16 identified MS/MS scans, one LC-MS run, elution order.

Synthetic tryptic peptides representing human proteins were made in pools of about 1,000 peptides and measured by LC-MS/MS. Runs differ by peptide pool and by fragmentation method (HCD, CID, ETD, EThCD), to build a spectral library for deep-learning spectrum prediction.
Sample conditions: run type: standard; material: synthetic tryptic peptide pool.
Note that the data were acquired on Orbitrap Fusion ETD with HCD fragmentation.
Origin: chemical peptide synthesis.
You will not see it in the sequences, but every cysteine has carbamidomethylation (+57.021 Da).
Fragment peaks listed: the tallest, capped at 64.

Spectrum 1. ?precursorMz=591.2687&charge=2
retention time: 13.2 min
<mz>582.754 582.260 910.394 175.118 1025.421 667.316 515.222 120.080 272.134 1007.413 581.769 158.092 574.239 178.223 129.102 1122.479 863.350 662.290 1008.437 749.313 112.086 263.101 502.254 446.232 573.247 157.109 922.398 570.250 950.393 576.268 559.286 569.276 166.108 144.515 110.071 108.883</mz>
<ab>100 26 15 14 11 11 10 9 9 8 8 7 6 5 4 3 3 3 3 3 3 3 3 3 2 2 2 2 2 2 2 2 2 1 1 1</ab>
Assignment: RDNEFSNSGR
Conf.: confident, 99%
Precursor mass error: +0.6 ppm
Matched peaks: 582.754 = precursor-NH3++; 582.260 = precursor-H2O++; 910.394 = y8; 175.118 = y1; 1025.421 = y9; 667.316 = y6; 515.222 = b4; 120.080 = Imm-F; 272.134 = b2; 1007.413 = b9; 158.092 = y1-NH3; 863.350 = b7; 662.290 = b5; 749.313 = b6; 112.086 = Imm-R-NH3; 157.109 = y1-H2O; 922.398 = a8; 950.393 = b8

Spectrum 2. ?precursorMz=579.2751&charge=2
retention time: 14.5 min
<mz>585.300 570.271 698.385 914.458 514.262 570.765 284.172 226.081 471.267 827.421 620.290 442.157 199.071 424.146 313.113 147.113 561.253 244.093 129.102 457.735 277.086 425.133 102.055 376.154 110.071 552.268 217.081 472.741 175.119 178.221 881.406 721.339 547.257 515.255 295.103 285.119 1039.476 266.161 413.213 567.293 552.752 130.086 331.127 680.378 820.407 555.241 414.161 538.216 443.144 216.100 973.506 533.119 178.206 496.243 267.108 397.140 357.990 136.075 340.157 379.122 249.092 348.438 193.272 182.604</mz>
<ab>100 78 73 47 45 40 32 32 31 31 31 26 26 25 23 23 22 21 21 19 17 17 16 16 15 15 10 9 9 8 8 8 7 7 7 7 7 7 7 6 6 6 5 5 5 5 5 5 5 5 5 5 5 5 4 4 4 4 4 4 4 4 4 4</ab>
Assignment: ENSELATEHK
Conf.: confident, 99%
Precursor mass error: -0.3 ppm
Matched peaks: 585.300 = y5; 570.271 = precursor-H2O++; 698.385 = y6; 914.458 = y8; 514.262 = y4; 570.765 = precursor-NH3++; 284.172 = y2; 226.081 = b2-H2O; 827.421 = y7; 442.157 = b4-H2O; 199.071 = SE-H2O internal; 313.113 = b3-H2O; 147.113 = y1; 244.093 = b2; 129.102 = y1-H2O; 457.735 = y8++; 102.055 = a1; 110.071 = Imm-H; 217.081 = SE internal; 266.161 = y2-H2O; 413.213 = y3; 567.293 = y5-H2O; 130.086 = y1-NH3; 331.127 = b3; 680.378 = y6-H2O; 555.241 = b5-H2O; 443.144 = b4-NH3; 216.100 = a2; 267.108 = EH internal

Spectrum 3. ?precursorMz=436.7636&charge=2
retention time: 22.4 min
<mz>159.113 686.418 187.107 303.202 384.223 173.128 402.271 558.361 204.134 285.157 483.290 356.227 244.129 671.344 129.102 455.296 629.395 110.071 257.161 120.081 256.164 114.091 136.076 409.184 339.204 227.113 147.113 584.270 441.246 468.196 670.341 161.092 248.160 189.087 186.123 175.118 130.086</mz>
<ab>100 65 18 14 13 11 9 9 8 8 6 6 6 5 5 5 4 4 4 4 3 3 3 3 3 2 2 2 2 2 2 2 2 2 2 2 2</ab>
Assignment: SVGAGVVVGK
Conf.: confident, 99%
Precursor mass error: -0.1 ppm
Matched peaks: 159.113 = a2; 686.418 = y8; 187.107 = b2; 303.202 = y3; 402.271 = y4; 558.361 = y6; 204.134 = y2; 285.157 = VGAG internal; 244.129 = b3; 129.102 = y1-H2O; 629.395 = y7; 256.164 = GVV internal; 147.113 = y1; 186.123 = y2-H2O; 130.086 = y1-NH3

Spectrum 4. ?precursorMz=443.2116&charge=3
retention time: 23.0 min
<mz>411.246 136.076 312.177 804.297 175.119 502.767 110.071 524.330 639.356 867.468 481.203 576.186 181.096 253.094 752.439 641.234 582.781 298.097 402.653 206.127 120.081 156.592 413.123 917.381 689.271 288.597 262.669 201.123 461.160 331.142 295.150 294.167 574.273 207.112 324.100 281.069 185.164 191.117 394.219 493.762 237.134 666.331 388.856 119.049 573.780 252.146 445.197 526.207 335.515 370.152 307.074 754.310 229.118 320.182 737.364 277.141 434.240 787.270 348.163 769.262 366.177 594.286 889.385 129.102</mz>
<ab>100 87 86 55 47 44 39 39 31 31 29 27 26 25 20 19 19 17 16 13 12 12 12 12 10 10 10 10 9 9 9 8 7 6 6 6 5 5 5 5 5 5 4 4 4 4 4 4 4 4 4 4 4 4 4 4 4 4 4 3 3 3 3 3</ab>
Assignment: YCHDLDIVHR
Conf.: confident, 99%
Precursor mass error: -0.7 ppm
Matched peaks: 411.246 = y3; 136.076 = Imm-Y; 312.177 = y2; 804.297 = b6; 175.119 = y1; 502.767 = y8++; 110.071 = Imm-H; 524.330 = y4; 639.356 = y5; 867.468 = y7; 481.203 = HDLD internal; 576.186 = b4; 253.094 = HD internal; 752.439 = y6; 582.781 = y9++; 298.097 = CH internal; 402.653 = b6++; 206.127 = y3++; 156.592 = y2++; 413.123 = CHD internal; 917.381 = b7; 689.271 = b5; 288.597 = b4++; 262.669 = y4++; 201.123 = DL-CO internal; 461.160 = b3; 295.150 = y2-NH3; 294.167 = y2-H2O; 574.273 = y9-NH3++; 324.100 = b2; 394.219 = y3-NH3; 493.762 = y8-H2O++; 237.134 = VH internal; 388.856 = y9+++; 573.780 = y9-H2O++; 526.207 = CHDL internal; 335.515 = y8+++; 229.118 = DL internal; 320.182 = y5++; 434.240 = y7++; 366.177 = HDL internal; 889.385 = a7

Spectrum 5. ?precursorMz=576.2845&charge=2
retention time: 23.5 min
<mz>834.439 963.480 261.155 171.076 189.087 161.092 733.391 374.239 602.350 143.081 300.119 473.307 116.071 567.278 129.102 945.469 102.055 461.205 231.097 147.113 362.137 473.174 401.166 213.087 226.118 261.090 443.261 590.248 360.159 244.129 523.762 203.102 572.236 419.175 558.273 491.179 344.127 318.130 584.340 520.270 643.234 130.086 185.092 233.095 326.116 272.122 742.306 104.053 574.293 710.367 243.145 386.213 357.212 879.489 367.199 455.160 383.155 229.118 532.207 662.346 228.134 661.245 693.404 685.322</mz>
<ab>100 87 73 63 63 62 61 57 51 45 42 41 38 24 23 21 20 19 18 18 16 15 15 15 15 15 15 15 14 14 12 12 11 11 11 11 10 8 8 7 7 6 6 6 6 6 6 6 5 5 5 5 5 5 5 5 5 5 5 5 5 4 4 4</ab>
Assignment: STETMEVINK
Conf.: confident, 99%
Precursor mass error: +0.4 ppm
Matched peaks: 834.439 = y7; 963.480 = y8; 261.155 = y2; 171.076 = b2-H2O; 189.087 = b2; 161.092 = a2; 733.391 = y6; 374.239 = y3; 602.350 = y5; 300.119 = b3-H2O; 473.307 = y4; 567.278 = precursor-H2O++; 129.102 = y1-H2O; 945.469 = y8-H2O; 102.055 = Imm-E; 461.205 = TMEV internal; 231.097 = TE internal; 147.113 = y1; 362.137 = ETM internal; 401.166 = b4-H2O; 213.087 = TE-H2O internal; 261.090 = ME internal; 360.159 = MEV internal; 244.129 = y2-NH3; 523.762 = y9-H2O++; 203.102 = TE-CO internal; 419.175 = b4; 491.179 = ETME internal; 344.127 = ETM-H2O internal; 318.130 = b3; 584.340 = y5-H2O; 130.086 = y1-NH3; 233.095 = TM internal; 104.053 = Imm-M; 243.145 = y2-H2O; 357.212 = y3-NH3; 367.199 = y6++; 229.118 = EV internal; 532.207 = b5-H2O; 228.134 = IN internal; 661.245 = b6-H2O

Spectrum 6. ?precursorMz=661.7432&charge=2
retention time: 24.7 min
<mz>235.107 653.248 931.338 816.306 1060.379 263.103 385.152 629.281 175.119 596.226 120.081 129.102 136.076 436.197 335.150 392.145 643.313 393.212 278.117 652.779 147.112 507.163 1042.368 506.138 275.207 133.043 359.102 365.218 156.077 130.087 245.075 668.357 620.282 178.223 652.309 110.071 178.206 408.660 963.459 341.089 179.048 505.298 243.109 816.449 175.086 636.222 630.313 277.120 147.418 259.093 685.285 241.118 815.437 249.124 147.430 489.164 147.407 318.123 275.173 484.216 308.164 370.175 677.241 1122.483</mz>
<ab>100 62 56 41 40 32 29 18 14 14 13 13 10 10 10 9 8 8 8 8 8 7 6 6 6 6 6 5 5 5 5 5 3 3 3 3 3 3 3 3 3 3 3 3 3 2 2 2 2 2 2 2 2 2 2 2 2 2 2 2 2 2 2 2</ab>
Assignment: DFEDYGCTCR
Conf.: confident, 99%
Precursor mass error: +1.1 ppm
Matched peaks: 235.107 = a2; 653.248 = y5; 931.338 = y7; 816.306 = y6; 1060.379 = y8; 263.103 = b2; 175.119 = y1; 596.226 = y4; 120.081 = Imm-F; 136.076 = Imm-Y; 436.197 = y3; 335.150 = y2; 392.145 = b3; 1042.368 = y8-H2O; 133.043 = Imm-C(cam); 245.075 = ED internal; 408.660 = y6++; 636.222 = y5-NH3; 277.120 = FE internal; 249.124 = FE-CO internal; 489.164 = b4-H2O; 318.123 = y2-NH3

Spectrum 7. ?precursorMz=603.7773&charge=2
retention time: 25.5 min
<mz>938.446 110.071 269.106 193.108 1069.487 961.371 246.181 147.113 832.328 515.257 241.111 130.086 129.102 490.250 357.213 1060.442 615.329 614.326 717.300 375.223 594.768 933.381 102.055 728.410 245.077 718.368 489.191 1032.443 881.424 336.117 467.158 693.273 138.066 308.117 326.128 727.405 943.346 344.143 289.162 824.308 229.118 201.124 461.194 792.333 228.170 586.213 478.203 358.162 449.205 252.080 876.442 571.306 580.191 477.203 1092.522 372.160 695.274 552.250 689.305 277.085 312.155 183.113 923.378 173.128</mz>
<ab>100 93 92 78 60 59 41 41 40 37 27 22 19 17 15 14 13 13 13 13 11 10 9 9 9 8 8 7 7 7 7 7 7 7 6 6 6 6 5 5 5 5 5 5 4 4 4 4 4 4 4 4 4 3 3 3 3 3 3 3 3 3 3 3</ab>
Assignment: HMGYDIDEVK
Conf.: confident, 99%
Precursor mass error: +1.1 ppm
Matched peaks: 938.446 = y8; 110.071 = Imm-H; 269.106 = b2; 1069.487 = y9; 961.371 = b8; 246.181 = y2; 147.113 = y1; 832.328 = b7; 241.111 = a2; 130.086 = y1-NH3; 129.102 = y1-H2O; 490.250 = y4; 357.213 = y3-H2O; 1060.442 = b9; 717.300 = b6; 375.223 = y3; 594.768 = precursor-H2O++; 933.381 = a8; 102.055 = Imm-E; 245.077 = DE internal; 718.368 = y6; 489.191 = b4; 1032.443 = a9; 881.424 = y7; 336.117 = GYD internal; 467.158 = MGYD internal; 308.117 = b3-H2O; 326.128 = b3; 344.143 = DID internal; 229.118 = DI internal; 461.194 = a4; 228.170 = y2-H2O; 586.213 = b5-H2O; 358.162 = IDE internal; 449.205 = GYDI internal; 689.305 = a6
Probably mixed in: LSEM(+15.99)IVPENR, charge 2, m/z 602.31; its peaks: 201.124 = b2; 289.162 = y2; 477.203 = b4; 515.257 = y4; 614.326 = y5; 727.405 = y6

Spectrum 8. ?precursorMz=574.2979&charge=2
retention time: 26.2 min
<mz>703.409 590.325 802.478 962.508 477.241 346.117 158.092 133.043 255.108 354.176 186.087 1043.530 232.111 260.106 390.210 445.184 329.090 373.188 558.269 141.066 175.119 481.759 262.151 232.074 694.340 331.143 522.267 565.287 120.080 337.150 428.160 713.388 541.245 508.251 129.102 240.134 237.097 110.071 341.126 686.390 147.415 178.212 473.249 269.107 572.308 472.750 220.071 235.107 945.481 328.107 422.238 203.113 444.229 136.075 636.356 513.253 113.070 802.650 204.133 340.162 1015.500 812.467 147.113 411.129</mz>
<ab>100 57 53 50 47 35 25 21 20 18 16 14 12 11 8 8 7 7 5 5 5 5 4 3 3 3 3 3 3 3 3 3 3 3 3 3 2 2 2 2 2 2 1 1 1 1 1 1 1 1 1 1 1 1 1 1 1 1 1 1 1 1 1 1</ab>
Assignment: NACVLLSQSR
Conf.: confident, 99%
Precursor mass error: -0.3 ppm
Matched peaks: 703.409 = y6; 590.325 = y5; 802.478 = y7; 962.508 = y8; 477.241 = y4; 346.117 = b3; 158.092 = a2; 133.043 = Imm-C(cam); 186.087 = b2; 232.111 = CV-CO internal; 260.106 = CV internal; 390.210 = y3; 445.184 = b4; 329.090 = b3-NH3; 373.188 = CVL internal; 558.269 = b5; 175.119 = y1; 481.759 = y8++; 262.151 = y2; 232.074 = AC internal; 331.143 = ACV internal; 565.287 = precursor-H2O++; 428.160 = b4-NH3; 541.245 = b5-NH3; 473.249 = y8-NH3++; 572.308 = y5-H2O; 472.750 = y8-H2O++; 945.481 = y8-NH3; 328.107 = b3-H2O; 444.229 = ACVL internal

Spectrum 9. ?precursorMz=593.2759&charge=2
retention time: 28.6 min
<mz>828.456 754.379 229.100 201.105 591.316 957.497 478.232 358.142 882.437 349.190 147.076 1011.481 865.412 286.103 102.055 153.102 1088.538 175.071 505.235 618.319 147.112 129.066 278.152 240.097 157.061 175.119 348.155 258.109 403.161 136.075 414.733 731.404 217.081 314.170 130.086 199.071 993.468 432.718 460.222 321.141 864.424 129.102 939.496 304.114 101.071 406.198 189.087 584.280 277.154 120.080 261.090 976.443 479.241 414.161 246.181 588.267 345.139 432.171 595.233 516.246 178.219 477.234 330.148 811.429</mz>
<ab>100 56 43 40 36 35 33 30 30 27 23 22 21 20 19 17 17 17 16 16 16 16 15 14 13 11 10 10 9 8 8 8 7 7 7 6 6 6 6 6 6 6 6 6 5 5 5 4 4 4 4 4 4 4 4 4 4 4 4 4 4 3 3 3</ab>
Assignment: SSEQYLEAMK
Conf.: confident, 99%
Precursor mass error: -0.9 ppm
Matched peaks: 754.379 = y6; 591.316 = y5; 478.232 = y4; 882.437 = y7; 349.190 = y3; 147.076 = a2; 1011.481 = y8; 865.412 = y7-NH3; 286.103 = b3-H2O; 102.055 = Imm-E; 175.071 = b2; 147.112 = y1; 278.152 = y2; 240.097 = EQ-H2O internal; 157.061 = b2-H2O; 258.109 = EQ internal; 136.075 = Imm-Y; 217.081 = SE internal; 314.170 = LEA internal; 130.086 = y1-NH3; 199.071 = SE-H2O internal; 993.468 = y8-H2O; 432.718 = y7-H2O++; 460.222 = y4-H2O; 864.424 = y7-H2O; 129.102 = y1-H2O; 304.114 = b3; 101.071 = Imm-Q; 406.198 = YLE internal; 189.087 = SE-CO internal; 277.154 = YL internal; 479.241 = y4 13C; 414.161 = b4-H2O; 345.139 = SEQ internal; 432.171 = b4; 595.233 = b5; 477.234 = YLEA internal

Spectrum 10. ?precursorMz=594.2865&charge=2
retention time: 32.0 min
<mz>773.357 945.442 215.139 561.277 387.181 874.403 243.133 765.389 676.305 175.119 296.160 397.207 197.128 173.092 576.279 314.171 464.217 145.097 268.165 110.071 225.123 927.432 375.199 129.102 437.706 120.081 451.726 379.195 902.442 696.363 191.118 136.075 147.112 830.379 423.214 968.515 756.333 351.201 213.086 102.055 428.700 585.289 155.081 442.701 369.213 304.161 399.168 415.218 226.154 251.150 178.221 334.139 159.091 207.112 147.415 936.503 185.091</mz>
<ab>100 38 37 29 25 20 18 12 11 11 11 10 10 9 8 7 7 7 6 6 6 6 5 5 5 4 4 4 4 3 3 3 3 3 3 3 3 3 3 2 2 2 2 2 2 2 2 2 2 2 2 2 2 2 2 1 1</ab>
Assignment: ELATPDWAER
Conf.: confident, 99%
Precursor mass error: -2.9 ppm
Matched peaks: 773.357 = y6; 945.442 = y8; 215.139 = a2; 561.277 = y4; 387.181 = y6++; 874.403 = y7; 243.133 = b2; 676.305 = y5; 175.119 = y1; 296.160 = b3-H2O; 397.207 = b4-H2O; 173.092 = AT internal; 314.171 = b3; 464.217 = y8-H2O++; 145.097 = AT-CO internal; 225.123 = b2-H2O; 927.432 = y8-H2O; 375.199 = y3; 437.706 = y7++; 756.333 = y6-NH3; 213.086 = PD internal; 102.055 = a1; 428.700 = y7-H2O++; 155.081 = AT-H2O internal; 304.161 = y2; 399.168 = PDW internal; 415.218 = b4; 159.091 = Imm-W; 185.091 = PD-CO internal

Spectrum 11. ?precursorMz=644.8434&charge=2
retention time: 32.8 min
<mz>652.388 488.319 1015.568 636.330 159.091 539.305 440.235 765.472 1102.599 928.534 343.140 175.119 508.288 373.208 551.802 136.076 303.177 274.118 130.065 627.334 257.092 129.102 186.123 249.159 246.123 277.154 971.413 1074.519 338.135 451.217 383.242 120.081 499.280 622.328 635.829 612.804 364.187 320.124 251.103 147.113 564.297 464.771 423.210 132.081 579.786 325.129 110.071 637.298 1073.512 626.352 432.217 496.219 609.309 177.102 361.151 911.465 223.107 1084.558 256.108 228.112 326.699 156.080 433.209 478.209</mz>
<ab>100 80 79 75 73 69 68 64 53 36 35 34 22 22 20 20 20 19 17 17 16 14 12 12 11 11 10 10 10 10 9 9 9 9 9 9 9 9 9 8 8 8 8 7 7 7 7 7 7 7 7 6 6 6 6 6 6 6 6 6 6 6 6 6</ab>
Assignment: WSSYLLVHQR
Conf.: confident, 99%
Precursor mass error: -0.1 ppm
Matched peaks: 652.388 = y5; 1015.568 = y8; 636.330 = precursor-NH3++; 159.091 = Imm-W; 539.305 = y4; 440.235 = y3; 765.472 = y6; 1102.599 = y9; 928.534 = y7; 343.140 = b3-H2O; 175.119 = y1; 508.288 = y8++; 551.802 = y9++; 136.076 = Imm-Y; 303.177 = y2; 274.118 = b2; 249.159 = YL-CO internal; 246.123 = a2; 277.154 = YL internal; 338.135 = SSY internal; 451.217 = SSYL internal; 383.242 = y6++; 499.280 = y8-H2O++; 364.187 = SYL internal; 320.124 = SSY-H2O internal; 251.103 = SY internal; 464.771 = y7++; 423.210 = y3-NH3; 110.071 = Imm-H; 637.298 = b5; 609.309 = a5; 361.151 = b3; 223.107 = SY-CO internal; 256.108 = b2-H2O; 326.699 = y5++

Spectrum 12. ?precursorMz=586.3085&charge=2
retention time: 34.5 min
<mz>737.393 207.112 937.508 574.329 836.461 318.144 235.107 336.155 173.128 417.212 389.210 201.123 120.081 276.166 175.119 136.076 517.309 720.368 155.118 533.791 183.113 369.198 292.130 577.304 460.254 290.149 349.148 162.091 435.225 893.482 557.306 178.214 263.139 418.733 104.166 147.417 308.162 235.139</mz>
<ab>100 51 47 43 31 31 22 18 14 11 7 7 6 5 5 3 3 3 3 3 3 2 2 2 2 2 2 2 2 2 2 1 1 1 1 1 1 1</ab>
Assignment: SFTVYGQLTR
Conf.: confident, 99%
Precursor mass error: -0.7 ppm
Matched peaks: 737.393 = y6; 207.112 = a2; 937.508 = y8; 574.329 = y5; 836.461 = y7; 318.144 = b3-H2O; 235.107 = b2; 336.155 = b3; 173.128 = TV-CO internal; 417.212 = b4-H2O; 201.123 = TV internal; 120.081 = Imm-F; 276.166 = y2; 175.119 = y1; 136.076 = Imm-Y; 517.309 = y4; 720.368 = y6-NH3; 533.791 = y9-H2O++; 183.113 = TV-H2O internal; 369.198 = y6++; 577.304 = precursor-H2O++; 460.254 = y8-H2O++; 349.148 = YGQ internal; 435.225 = b4; 557.306 = y5-NH3; 263.139 = VY internal; 418.733 = y7++; 308.162 = a3; 235.139 = VY-CO internal

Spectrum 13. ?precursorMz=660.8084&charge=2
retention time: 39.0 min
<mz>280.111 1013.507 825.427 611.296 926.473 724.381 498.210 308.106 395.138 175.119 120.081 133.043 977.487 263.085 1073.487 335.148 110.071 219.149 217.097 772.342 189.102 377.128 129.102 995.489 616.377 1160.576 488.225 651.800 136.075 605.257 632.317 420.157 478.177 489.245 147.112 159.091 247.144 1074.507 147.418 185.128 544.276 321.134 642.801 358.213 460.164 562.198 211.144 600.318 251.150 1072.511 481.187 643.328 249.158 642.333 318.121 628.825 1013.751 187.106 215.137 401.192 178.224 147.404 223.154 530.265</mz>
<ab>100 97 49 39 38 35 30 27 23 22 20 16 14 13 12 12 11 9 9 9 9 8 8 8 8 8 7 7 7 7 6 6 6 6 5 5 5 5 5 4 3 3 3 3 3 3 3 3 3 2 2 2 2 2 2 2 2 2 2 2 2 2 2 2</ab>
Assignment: CFSTTLLYCR
Conf.: confident, 99%
Precursor mass error: +1.5 ppm
Matched peaks: 280.111 = a2; 1013.507 = y8; 825.427 = y6; 611.296 = y4; 926.473 = y7; 724.381 = y5; 498.210 = y3; 308.106 = b2; 395.138 = b3; 175.119 = y1; 120.081 = Imm-F; 133.043 = a1; 335.148 = y2; 377.128 = b3-H2O; 995.489 = y8-H2O; 1160.576 = y9; 651.800 = precursor-H2O++; 136.075 = Imm-Y; 478.177 = b4-H2O; 481.187 = y3-NH3; 318.121 = y2-NH3; 215.137 = TL internal

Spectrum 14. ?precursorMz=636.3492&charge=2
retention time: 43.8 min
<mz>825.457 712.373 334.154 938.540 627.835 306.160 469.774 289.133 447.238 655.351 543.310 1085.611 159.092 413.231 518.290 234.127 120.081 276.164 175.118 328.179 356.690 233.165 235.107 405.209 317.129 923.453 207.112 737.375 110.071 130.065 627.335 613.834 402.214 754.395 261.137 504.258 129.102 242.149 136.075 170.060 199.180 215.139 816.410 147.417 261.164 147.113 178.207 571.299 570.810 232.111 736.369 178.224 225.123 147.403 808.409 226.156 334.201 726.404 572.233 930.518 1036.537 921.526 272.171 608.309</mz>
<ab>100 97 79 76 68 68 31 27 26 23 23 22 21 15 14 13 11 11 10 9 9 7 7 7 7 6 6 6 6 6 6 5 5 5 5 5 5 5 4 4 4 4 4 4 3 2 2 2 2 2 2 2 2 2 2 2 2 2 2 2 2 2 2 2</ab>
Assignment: WFILGHLETR
Conf.: confident, 99%
Precursor mass error: +1.3 ppm
Matched peaks: 825.457 = y7; 712.373 = y6; 334.154 = b2; 938.540 = y8; 627.835 = precursor-NH3++; 306.160 = a2; 469.774 = y8++; 447.238 = b3; 655.351 = y5; 543.310 = y9++; 1085.611 = y9; 159.092 = Imm-W; 413.231 = y7++; 518.290 = y4; 120.081 = Imm-F; 276.164 = y2; 175.118 = y1; 328.179 = y5++; 356.690 = y6++; 233.165 = FI-CO internal; 405.209 = y3; 110.071 = Imm-H; 754.395 = b6; 261.164 = FI internal; 726.404 = a6

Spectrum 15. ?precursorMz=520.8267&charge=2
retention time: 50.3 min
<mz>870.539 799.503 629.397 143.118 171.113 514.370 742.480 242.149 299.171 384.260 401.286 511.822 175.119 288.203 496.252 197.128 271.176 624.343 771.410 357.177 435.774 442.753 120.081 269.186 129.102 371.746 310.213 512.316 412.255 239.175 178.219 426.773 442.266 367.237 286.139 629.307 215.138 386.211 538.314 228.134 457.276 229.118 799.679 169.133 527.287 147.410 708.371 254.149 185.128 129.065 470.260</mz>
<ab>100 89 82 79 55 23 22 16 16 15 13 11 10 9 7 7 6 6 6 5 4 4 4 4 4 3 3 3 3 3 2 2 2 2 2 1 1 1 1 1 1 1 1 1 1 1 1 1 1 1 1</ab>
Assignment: GLAGIDLILR
Conf.: confident, 99%
Precursor mass error: -0.1 ppm
Matched peaks: 870.539 = y8; 799.503 = y7; 629.397 = y5; 143.118 = a2; 171.113 = b2; 514.370 = y4; 742.480 = y6; 242.149 = b3; 299.171 = b4; 384.260 = y3-NH3; 401.286 = y3; 511.822 = precursor-H2O++; 175.119 = y1; 288.203 = y2; 271.176 = y2-NH3; 357.177 = AGID internal; 435.774 = y8++; 371.746 = y6++; 512.316 = precursor-NH3++; 412.255 = b5; 286.139 = GID internal; 229.118 = ID internal; 527.287 = b6; 185.128 = LA internal; 129.065 = AG internal

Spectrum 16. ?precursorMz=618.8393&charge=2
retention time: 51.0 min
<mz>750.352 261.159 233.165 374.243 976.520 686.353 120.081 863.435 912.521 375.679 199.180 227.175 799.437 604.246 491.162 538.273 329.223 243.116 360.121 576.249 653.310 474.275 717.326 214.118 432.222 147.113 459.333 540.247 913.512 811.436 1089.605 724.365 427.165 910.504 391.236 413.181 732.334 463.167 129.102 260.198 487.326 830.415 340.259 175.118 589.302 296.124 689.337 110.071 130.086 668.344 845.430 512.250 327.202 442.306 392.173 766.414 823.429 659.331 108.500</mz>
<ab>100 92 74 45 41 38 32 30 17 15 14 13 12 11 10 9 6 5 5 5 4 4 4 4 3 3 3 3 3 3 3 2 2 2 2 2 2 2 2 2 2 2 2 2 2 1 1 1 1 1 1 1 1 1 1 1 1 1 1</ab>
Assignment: FLLLPDM(+15.99)MIK
Conf.: probable, 85%
Alternatives: FLLLPDMM(+15.99)IK, unlikely, 15%
The doubt is over which residue is modified.
Precursor mass error: -1.4 ppm
Matched peaks (top candidate): 750.352 = y6; 261.159 = b2; 233.165 = a2; 374.243 = b3; 976.520 = y8; 686.353 = y6-CH4SO; 120.081 = Imm-F; 863.435 = y7; 912.521 = y8-CH4SO; 375.679 = y6++; 199.180 = LL-CO internal; 227.175 = LL internal; 799.437 = y7-CH4SO; 604.246 = PDM(+15.99)MI internal; 491.162 = PDM(+15.99)M internal; 538.273 = y4; 360.121 = PDM(+15.99) internal; 474.275 = y4-CH4SO; 432.222 = y7++; 147.113 = y1; 459.333 = a4; 913.512 = y8-CH4SO 13C; 1089.605 = y9; 391.236 = y3; 732.334 = y6-H2O; 129.102 = y1-H2O; 260.198 = y2; 487.326 = b4; 340.259 = LLL internal; 589.302 = y5-CH4SO; 130.086 = y1-NH3; 845.430 = y7-H2O; 392.173 = M(+15.99)MI internal